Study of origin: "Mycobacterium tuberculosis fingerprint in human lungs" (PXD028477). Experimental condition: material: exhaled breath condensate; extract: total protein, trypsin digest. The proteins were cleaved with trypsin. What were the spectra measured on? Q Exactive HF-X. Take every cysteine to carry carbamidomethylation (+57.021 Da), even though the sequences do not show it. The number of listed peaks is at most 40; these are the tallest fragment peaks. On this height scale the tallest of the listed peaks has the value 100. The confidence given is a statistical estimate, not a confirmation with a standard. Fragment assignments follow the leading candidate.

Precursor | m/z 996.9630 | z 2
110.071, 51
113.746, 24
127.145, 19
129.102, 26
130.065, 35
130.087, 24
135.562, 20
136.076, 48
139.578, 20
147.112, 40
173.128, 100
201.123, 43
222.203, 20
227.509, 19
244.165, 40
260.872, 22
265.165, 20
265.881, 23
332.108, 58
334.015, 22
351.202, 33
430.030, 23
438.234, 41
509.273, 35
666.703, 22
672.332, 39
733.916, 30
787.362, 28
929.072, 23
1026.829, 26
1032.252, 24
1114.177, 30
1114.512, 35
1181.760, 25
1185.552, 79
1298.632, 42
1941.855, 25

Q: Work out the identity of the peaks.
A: 173.128 [a2] | 1185.552 [y11] | 332.108 [internal TDD] | 136.076 [immonium Y] | 201.123 [b2] | 1298.632 [y12] | 438.234 [y4] | 147.112 [y1] | 672.332 [y6] | 1114.512 [y10] | 509.273 [y5] | 351.202 [y3] | 787.362 [y7] | 129.102 [y1-H2O] | 130.087 [y1-NH3]

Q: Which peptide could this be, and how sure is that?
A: TVTDDYLANNVDYASGFK (99%)

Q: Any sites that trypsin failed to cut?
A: There are none.